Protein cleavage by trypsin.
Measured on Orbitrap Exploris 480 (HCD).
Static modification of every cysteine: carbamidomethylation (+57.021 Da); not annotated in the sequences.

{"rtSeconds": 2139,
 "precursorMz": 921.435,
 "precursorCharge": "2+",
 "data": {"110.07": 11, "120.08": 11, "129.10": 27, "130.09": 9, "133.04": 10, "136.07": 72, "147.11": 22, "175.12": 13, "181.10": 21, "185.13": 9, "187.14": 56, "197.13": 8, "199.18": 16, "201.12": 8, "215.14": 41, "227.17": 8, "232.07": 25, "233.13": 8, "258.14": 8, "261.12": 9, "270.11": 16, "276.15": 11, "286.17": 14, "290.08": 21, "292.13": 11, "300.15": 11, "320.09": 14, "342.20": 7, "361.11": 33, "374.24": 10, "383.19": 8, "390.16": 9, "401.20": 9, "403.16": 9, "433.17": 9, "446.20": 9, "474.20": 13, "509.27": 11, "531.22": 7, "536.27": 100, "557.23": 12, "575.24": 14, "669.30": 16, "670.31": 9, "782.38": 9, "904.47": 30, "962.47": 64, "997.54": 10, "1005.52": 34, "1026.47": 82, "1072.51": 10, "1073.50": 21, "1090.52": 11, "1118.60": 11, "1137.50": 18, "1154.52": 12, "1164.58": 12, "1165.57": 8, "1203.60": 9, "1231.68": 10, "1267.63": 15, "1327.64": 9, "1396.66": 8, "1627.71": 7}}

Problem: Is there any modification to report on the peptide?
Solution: Yes, this peptide has oxidation on M9.

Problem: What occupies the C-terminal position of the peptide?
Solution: K, that is, lysine.

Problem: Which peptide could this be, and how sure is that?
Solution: TIACEIQPM[Oxidation]LCGSAFK
Assignment confidence: 99%
Other candidates: none close

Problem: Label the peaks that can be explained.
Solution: {"147.11": "y1+", "509.27": "y5+", "669.30": "y6+", "782.38": "y7+", "1026.47": "y9+", "1154.52": "y10+", "1267.63": "y11+", "1396.66": "y12+", "1627.71": "y14+", "215.14": "b2+", "286.17": "b3+", "446.20": "b4+", "575.24": "b5+", "129.10": "y1-H2O+", "130.09": "y1-NH3+", "962.47": "y9-CH4SO+", "1090.52": "y10-CH4SO+", "1137.50": "y10-NH3+", "1203.60": "y11-CH4SO+", "197.13": "b2-H2O+", "557.23": "b5-H2O+", "670.31": "b6-H2O+", "187.14": "a2+", "361.11": "internal ACE", "403.16": "internal CEI", "474.20": "internal IACE", "531.22": "internal CEIQ", "120.08": "imm(F)", "133.04": "imm(C(cam))"}
Probable co-eluting peptide: YQDGM[Oxidation]LITPTGIPYEK, charge 2, m/z 921.45; its peaks: y2+ 276.15, b2+ 292.13, y4+ 536.27, y8+ 904.47, y9+ 1005.52, y10+ 1118.60, y11+ 1231.68